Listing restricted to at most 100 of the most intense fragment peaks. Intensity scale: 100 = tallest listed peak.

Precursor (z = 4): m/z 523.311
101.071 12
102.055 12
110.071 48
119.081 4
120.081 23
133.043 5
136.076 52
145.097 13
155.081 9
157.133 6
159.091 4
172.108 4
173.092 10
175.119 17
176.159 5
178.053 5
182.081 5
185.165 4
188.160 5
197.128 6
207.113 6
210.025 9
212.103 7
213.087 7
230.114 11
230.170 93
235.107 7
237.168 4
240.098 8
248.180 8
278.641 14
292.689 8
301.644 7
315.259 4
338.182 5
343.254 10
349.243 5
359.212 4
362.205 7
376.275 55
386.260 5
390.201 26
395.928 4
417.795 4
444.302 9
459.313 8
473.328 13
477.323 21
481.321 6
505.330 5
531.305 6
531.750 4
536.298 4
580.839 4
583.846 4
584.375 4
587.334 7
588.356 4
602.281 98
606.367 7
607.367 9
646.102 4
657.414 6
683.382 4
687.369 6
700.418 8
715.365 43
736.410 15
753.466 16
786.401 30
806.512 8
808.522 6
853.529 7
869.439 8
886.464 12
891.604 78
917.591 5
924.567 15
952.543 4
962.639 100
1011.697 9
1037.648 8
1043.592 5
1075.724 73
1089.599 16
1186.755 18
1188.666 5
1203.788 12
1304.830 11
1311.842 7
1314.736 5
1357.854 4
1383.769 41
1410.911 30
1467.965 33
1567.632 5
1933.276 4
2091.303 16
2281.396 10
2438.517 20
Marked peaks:
m/z 376.28: y1
m/z 417.80: y3++
m/z 891.60: y4
m/z 962.64: y5
m/z 1075.72: y6
m/z 1203.79: y7
m/z 1304.83: y8
m/z 390.20: b1
m/z 602.28: b3
m/z 715.37: b4
m/z 786.40: b5
m/z 1186.76: y7-NH3
m/z 1357.85: y9-H2O
m/z 869.44: b6-H2O
m/z 362.21: a1
m/z 687.37: a4
m/z 212.10: int(AGT-H2O)
m/z 230.11: int(AGT)
m/z 101.07: imm Q
m/z 133.04: imm C(cam)
m/z 230.17: tag ion
ID: (tmt)-C(cam)PDIATQLAGTK(tmt)K(tmt), probability 0.90; alternatively (tmt)-C(cam)PDIATQLAGK(tmt)TK(tmt), probability 0.05
Modifications: a TMT 6/10/11-plex tag on the N-terminus, carbamidomethylation on C1, a TMT 6/10/11-plex tag on K12 and a TMT 6/10/11-plex tag on K13
Molecular formula: C83[13C]12H163N20[15N]3O26S
Monoisotopic mass: 2089.2174 Da
Share of listed intensity explained: 47%
Bond coverage: 10 of 12
Source protein: Glutathione synthetase (GSS, P48637)
Taxon: Homo sapiens

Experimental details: The origin of the sample is Homo sapiens. Pilot study mapping proteome and phosphoproteome changes in Barrett's esophagus lesions versus paired adjacent normal squamous tissue and biopsies from non-Barrett's patients. Two cohorts of ten biopsies each (discovery, deeply fractionated; validation, shallow) were TMT-multiplexed, with phosphopeptide enrichment. Sample details: material: esophageal biopsy; multiplexed: Barrett's esophagus, paired adjacent normal and non-Barrett's control biopsies. Digestion enzyme: trypsin. The spectra were recorded on Q Exactive HF-X. The peak lists were processed by MaxQuant, which moves fragments of known charge to their 1+ m/z.